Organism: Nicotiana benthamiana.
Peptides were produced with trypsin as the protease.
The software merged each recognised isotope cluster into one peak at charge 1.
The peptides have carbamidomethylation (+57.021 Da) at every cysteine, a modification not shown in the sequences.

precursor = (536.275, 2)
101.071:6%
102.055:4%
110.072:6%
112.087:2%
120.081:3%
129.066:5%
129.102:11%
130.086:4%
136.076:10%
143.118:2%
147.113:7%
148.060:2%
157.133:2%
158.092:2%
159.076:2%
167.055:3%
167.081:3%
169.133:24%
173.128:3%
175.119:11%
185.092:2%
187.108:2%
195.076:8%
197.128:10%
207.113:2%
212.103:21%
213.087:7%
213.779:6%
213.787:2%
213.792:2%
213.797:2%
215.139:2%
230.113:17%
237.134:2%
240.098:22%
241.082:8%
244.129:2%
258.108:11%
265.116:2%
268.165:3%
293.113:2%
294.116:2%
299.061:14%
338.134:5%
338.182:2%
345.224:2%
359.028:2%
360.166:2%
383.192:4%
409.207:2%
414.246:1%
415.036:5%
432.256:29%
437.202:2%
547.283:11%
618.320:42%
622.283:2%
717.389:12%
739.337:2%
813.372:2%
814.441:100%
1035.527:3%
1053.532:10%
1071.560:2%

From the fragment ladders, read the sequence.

For the precursor at m/z 536.275 in charge state 2+, the neutral mass is 1070.535 Da.

y series, C-terminal residue first, counted from water plus a proton (19.018):
y1 175.119: +156.101 = R
y3 345.224: +170.105 = a gap that fits A + V, or G + L/I (order open)
y4 432.256: +87.032 = S
y5 547.283: +115.027 = D
y6 618.320: +71.037 = A
y7 717.389: +99.069 = V
y8 814.441: +97.052 = P
Spacing between the final y ion and MH+: 257.10 = a gap that fits A + W, or C(+57.02) + P, or E + Q (order open)

Together the steps give [257.10]PVADS[170.105]R, with each open stretch written as its mass.

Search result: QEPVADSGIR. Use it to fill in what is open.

- QE: calculated 257.101, observed 257.10
- GI: calculated 170.106, observed 170.105
Total: 1070.536 Da calculated, 1070.535 Da from the precursor.

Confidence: 99%
Fragment assignments: 101.071 (a1), 102.055 (immonium E), 112.087 (immonium R-NH3), 158.092 (y1-NH3), 169.133 (internal PV-CO), 175.119 (y1), 197.128 (internal PV), 230.113 (a2), 240.098 (b2-H2O), 241.082 (b2-NH3), 258.108 (b2), 268.165 (internal PVA), 338.134 (b3-NH3), 345.224 (y3), 383.192 (internal PVAD), 414.246 (y4-H2O), 432.256 (y4), 437.202 (b4-NH3), 547.283 (y5), 618.320 (y6), 622.283 (b6-H2O), 717.389 (y7), 814.441 (y8)